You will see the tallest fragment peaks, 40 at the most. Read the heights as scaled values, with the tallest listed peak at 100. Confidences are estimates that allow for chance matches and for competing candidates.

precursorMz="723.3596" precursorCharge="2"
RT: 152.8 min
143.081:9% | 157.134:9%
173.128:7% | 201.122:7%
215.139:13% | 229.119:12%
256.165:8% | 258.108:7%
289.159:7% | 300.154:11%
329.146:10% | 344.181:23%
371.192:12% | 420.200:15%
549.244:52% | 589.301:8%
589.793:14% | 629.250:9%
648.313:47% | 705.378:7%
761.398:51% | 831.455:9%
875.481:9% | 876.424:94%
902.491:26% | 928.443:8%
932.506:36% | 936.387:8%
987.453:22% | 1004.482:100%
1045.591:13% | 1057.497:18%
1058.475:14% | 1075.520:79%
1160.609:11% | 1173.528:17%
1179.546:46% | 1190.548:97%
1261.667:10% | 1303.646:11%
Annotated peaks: 289.159 is y2, 420.200 is y3, 549.244 is y4, 648.313 is y5, 761.398 is y6, 876.424 is y7, 1004.482 is y8, 1075.520 is y9, 1190.548 is y10, 143.081 is b2, 256.165 is b3, 371.192 is b4, 987.453 is y8-NH3, 1173.528 is y10-NH3, 201.122 is int(LD-CO), 229.119 is int(LD), 300.154 is int(ALD)
Suggested sequence: AALDAQDLVEMNR
Reliability: confident
Chemical formula: C59H100N18O22S
Mass error: +4.6 ppm
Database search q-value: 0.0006
Organism: Schaalia odontolytica
Peptide ends: one end was not made by the enzyme
Residues the ladder does not order: N12-R13

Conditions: Taxonomy: Schaalia odontolytica. The study asks how association with the ultrasmall epibiont Saccharibacteria (TM7) changes its host bacterium Schaalia odontolytica XH001 and its ability to induce periodontal inflammation. Cell wall proteomes of XH001 cultures with and without the TM7 epibiont (5 biological replicates each) were compared by nanoLC-MS/MS. Sample details: material: cell wall; medium: brain heart infusion (BHI) broth; time: 24 h growth; extract: mutanolysin-released cell wall proteins. Proteins were digested with trypsin. The experiment used Orbitrap Fusion as its mass spectrometer.